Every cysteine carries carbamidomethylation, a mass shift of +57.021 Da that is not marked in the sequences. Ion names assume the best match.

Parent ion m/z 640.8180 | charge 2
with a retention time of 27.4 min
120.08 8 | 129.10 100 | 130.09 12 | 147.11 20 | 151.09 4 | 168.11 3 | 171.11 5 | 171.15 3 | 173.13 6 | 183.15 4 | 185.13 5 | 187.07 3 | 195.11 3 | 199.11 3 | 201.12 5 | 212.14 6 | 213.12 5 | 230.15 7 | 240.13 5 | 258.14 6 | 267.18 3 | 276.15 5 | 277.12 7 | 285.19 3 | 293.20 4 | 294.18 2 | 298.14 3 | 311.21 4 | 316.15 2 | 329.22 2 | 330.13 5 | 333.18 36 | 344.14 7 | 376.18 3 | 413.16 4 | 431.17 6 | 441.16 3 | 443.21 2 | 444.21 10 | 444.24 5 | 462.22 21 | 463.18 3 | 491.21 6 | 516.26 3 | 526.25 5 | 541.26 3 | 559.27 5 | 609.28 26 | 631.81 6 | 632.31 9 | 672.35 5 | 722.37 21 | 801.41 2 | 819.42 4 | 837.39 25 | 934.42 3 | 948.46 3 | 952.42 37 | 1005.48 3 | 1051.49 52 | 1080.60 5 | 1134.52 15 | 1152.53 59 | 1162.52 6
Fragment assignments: 120.08 is Imm-F | 129.10 is y1-H2O+ | 130.09 is y1-NH3+ | 147.11 is y1+ | 173.13 is TV-CO internal | 187.07 is EG internal | 201.12 is TV internal | 212.14 is b2-H2O+ | 213.12 is b2-NH3+ | 230.15 is b2+ | 258.14 is y2-H2O+ | 276.15 is y2+ | 277.12 is FE internal | 311.21 is b3-H2O+ | 316.15 is y3-NH3+ | 329.22 is b3+ | 330.13 is VDD internal | 333.18 is y3+ | 344.14 is DDL internal | 376.18 is DLF internal | 431.17 is TVDD internal | 443.21 is VDDL internal | 444.21 is y4-H2O+ | 444.24 is b4+ | 462.22 is y4+ | 463.18 is FEGE internal | 491.21 is DDLF internal | 526.25 is y9++ | 541.26 is b5-H2O+ | 559.27 is b5+ | 609.28 is y5+ | 631.81 is p-H2O++ | 632.31 is p-NH3++ | 672.35 is b6+ | 722.37 is y6+ | 801.41 is b7-H2O+ | 819.42 is b7+ | 837.39 is y7+ | 934.42 is y8-H2O+ | 948.46 is b8+ | 952.42 is y8+ | 1005.48 is b9+ | 1051.49 is y9+ | 1134.52 is b10+ | 1152.53 is y10+
Best match: KTVDDLFEGEK (very high, 99%)
Mods: none
Calculated monoisotopic mass: 1279.6296 Da
Matched intensity: 89%
Bonds covered: 10 of 10
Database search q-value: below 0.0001
Stretches of unproven order: none

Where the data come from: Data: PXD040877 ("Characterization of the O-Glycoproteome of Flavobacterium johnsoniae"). The sample was obtained from Flavobacterium johnsoniae UW101. Conditions of this sample: strain: UW101; material: soluble fraction; extract: SDS-PAGE gel bands, trypsin digest. The enzyme used for digestion was trypsin. Run on Orbitrap Fusion Lumos.